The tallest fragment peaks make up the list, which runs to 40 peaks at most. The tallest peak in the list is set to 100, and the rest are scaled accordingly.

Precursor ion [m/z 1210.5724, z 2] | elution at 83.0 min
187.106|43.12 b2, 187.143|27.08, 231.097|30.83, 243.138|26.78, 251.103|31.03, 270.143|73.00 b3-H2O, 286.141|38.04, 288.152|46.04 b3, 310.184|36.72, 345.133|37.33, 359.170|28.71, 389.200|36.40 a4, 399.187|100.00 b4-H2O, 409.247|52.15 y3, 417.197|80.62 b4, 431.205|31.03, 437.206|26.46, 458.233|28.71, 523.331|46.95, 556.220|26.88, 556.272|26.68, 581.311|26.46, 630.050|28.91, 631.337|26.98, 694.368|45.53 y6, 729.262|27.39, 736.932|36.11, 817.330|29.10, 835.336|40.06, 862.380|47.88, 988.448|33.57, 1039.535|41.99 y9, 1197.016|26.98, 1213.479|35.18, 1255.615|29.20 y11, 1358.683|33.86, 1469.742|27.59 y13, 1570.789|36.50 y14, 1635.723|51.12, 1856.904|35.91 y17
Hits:
1. SVTEFNGDTITN[Deamidated]TMTLGDIVYK (likely, 80%)
2. something else (unlikely, 20%)

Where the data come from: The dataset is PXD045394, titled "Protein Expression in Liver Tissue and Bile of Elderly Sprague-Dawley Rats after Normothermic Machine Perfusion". Source species: Rattus norvegicus. The sample: strain: Sprague-Dawley; material: liver tissue. Digested with trypsin. The mass spectrometer used for acquisition was impact II.